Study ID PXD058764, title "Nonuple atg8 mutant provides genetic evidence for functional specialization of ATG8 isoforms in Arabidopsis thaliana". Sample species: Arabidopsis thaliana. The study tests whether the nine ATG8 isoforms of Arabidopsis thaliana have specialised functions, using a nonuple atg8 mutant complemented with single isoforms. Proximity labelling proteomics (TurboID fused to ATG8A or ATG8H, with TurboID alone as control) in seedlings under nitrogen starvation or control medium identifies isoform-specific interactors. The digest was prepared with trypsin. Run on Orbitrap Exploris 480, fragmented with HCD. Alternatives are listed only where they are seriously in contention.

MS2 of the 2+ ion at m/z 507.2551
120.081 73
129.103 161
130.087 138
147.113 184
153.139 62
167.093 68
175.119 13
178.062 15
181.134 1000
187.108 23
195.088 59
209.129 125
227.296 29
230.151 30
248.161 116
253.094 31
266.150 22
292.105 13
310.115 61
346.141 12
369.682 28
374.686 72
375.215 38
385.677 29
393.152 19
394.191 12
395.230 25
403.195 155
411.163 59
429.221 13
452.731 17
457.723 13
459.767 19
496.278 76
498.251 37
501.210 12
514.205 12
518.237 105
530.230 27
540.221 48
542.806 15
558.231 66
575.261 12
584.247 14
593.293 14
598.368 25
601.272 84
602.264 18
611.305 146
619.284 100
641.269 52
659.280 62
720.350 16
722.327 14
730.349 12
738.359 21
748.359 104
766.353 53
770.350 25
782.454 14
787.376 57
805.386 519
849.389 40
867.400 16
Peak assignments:
mz,ion
147.11,y1
248.16,y2
395.23,y3
496.28,y4
518.24,b4
619.28,b5
766.35,b6
867.40,b7
129.10,y1-H2O
130.09,y1-NH3
738.36,y6-H2O
369.68,y6-H2O(2+)
501.21,b4-NH3
601.27,b5-H2O
602.26,b5-NH3
849.39,b7-H2O
230.15,a2
498.25,parent-H2O(2+)
120.08,imm(F)
Peptide: KEMETFTK (prob. 0.90)
Mass error: +5.6 ppm; Backbone bonds with an ion: 4 of 7; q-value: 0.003; Measured neutral mass: 1012.496 Da; Order not fixed by the main ion series: K1-E4